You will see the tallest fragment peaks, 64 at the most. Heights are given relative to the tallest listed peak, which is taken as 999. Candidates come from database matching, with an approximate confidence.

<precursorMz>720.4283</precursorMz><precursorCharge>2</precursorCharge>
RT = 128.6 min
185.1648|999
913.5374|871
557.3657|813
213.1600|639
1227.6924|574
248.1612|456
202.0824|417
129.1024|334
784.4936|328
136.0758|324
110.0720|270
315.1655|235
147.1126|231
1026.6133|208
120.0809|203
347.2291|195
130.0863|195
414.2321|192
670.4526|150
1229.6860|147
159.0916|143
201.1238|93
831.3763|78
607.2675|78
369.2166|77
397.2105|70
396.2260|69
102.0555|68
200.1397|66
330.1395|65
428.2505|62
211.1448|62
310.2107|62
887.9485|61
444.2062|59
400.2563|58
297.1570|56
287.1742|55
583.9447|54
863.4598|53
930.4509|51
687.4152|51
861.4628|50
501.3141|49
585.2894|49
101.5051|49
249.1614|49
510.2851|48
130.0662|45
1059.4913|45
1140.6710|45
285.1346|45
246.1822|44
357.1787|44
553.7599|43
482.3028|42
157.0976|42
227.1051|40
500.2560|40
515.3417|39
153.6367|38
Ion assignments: {"102.0555": "immonium E", "129.1024": "y1-H2O", "130.0863": "y1-NH3", "147.1126": "y1", "185.1648": "a2", "201.1238": "int(LS)", "202.0824": "int(SN)", "211.1448": "int(LP)", "213.1600": "b2", "248.1612": "y2", "297.1570": "int(LSN-H2O)", "310.2107": "int(PLV)", "315.1655": "int(LSN)", "347.2291": "y3", "357.1787": "int(NIE)", "396.2260": "b4-H2O", "397.2105": "b4-NH3", "414.2321": "b4", "428.2505": "int(LSNI)", "444.2062": "int(SNIE)", "510.2851": "b5-NH3", "557.3657": "y5", "670.4526": "y6", "784.4936": "y7", "913.5374": "y8", "1026.6133": "y9", "1140.6710": "y10", "1227.6924": "y11"}
Rank 1: VLSNIENLPLVTK [very high]
Mods: none
Theoretical neutral mass: 1438.8395 Da
Matched intensity: 75%

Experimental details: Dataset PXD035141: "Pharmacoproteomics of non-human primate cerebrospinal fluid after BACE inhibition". Species of origin: Macaca mulatta. The sample: material: cerebrospinal fluid. Enzyme: trypsin. Spectra were acquired by HCD fragmentation; the instrument was Q Exactive.